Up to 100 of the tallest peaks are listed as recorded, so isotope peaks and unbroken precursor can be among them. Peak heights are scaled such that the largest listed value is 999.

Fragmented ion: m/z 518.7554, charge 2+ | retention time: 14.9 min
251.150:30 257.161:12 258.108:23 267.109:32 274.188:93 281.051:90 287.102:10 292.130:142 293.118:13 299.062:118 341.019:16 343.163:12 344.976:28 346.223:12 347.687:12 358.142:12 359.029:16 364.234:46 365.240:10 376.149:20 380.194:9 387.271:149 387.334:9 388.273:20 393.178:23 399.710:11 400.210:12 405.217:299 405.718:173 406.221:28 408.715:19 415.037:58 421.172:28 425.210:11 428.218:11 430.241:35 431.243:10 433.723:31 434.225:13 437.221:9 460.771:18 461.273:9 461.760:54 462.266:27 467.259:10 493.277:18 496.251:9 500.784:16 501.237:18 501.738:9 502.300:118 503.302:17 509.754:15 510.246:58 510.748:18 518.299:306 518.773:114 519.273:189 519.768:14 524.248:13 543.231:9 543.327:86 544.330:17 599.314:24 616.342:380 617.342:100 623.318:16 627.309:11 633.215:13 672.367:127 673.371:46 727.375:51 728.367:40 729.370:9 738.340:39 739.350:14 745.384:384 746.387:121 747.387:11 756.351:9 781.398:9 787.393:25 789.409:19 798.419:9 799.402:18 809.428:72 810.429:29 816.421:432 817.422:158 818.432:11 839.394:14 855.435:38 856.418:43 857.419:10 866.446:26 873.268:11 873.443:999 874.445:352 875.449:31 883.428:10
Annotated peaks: 274.188 = y2 +VR; 387.271 = y3 +L; 502.300 = y4 +D; 616.342 = y5 +N; 745.384 = y6 +E; 816.421 = y7 +A; 408.715 = y7(2+); 873.443 = y8 +G; 437.221 = y8(2+); 292.130 = b3 +YGA; 421.172 = b4 +E; 257.161 = y2-NH3; 599.314 = y5-NH3; 727.375 = y6-H2O; 799.402 = y7-NH3; 399.710 = y7-H2O(2+); 855.435 = y8-H2O; 856.418 = y8-NH3; 428.218 = y8-H2O(2+); 633.215 = b6-NH3; 393.178 = a4; 509.754 = p-H2O(2+); 510.246 = p-NH3(2+); 258.108 = internal-GAE; 343.163 = internal-NDL; 388.273 = y3 iso1; 503.302 = y4 iso1; 510.748 = p-NH3(2+) iso1; 617.342 = y5 iso1; 746.387 = y6 iso1; 747.387 = y6 iso2; 817.422 = y7 iso1; 818.432 = y7 iso2; 857.419 = y8-NH3 iso1; 874.445 = y8 iso1; 875.449 = y8 iso2
Proposed peptides:
1) YGAENDLVR [almost certain]
PTMs: none
Formula: C44H69N13O16
Explained intensity: 60%
Cleavages seen: 7 of 8
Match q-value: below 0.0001
Measured neutral mass: 1035.496 Da
Order not shown by the fragments: V8-R9

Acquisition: The sample comes from Myxococcus xanthus DK 1622. Conditions of this sample: strain: DK1622 background; material: cells. Protease used: trypsin. Spectra were acquired by HCD fragmentation; the instrument was Orbitrap Exploris 480.